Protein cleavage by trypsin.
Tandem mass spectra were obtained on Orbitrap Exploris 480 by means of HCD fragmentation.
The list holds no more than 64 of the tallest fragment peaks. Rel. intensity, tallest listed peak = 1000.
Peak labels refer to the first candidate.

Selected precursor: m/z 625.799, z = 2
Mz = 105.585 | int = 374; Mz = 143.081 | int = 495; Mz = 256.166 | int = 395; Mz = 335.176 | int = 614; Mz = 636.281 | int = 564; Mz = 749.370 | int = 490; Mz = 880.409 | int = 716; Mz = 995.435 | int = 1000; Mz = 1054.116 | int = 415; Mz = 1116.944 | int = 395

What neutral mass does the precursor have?
Using (m/z − 1.00728) × 2, the mass is 1249.583 Da.

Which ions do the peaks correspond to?
y3 335.176, y5 636.281, y6 749.370, y7 880.409, y8 995.435, b2 143.081, b3 256.166

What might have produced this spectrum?
AALDMLWDMGK
Confidence in the match: high

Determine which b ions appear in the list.
b2 and b3.

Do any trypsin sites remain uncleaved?
Missed sites: 0.